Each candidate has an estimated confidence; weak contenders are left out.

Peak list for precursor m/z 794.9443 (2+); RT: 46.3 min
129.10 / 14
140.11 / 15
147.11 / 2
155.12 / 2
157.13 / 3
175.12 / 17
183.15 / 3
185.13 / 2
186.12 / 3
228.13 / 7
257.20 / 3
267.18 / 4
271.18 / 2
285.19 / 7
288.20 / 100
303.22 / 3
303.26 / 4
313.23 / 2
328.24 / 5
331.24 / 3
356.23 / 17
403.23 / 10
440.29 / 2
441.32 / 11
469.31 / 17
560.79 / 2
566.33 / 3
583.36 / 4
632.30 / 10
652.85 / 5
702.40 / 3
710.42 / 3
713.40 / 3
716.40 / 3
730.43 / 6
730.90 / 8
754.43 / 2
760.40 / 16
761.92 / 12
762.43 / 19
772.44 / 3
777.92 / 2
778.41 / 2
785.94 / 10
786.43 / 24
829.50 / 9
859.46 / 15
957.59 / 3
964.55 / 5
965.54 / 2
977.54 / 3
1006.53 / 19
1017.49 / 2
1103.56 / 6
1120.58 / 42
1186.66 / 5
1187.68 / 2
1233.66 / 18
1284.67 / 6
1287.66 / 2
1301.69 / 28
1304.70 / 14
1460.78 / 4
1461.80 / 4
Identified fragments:
175.12	y1
288.20	y2
403.23	y3
632.30	y5
760.40	y6
859.46	y7
1006.53	y8
1120.58	y9
560.79	y9^2
1233.66	y10
1304.70	y11
652.85	y11^2
1460.78	y13
730.90	y13^2
186.12	b2
285.19	b3
356.23	b4
469.31	b5
583.36	b6
730.43	b7
829.50	b8
957.59	b9
1186.66	b11
1301.69	b12
271.18	y2-NH3
1287.66	y11-NH3
267.18	b3-H2O
566.33	b6-NH3
713.40	b7-NH3
1284.67	b12-NH3
257.20	a3
328.24	a4
441.32	a5
785.94	parent-H2O^2
786.43	parent-NH3^2
157.13	internal-AI-CO
185.13	internal-AI
228.13	internal-IN
Assignment: KGVAINFVKNDDIR
Reliability: 0.99
Other possibilities: none
Modifications: none
Explained intensity: 79%
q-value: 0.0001
Protein: Eukaryotic initiation factor 4A-III (EIF4A3, P38919)
Residues: 374-387
Protein's organism: Homo sapiens

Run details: Organism of origin: Homo sapiens. Conditions of this sample: strain: U2OS; material: cells (histone gel bands from total extract). For digestion, trypsin was used. Spectra were recorded on Q Exactive HF using HCD fragmentation.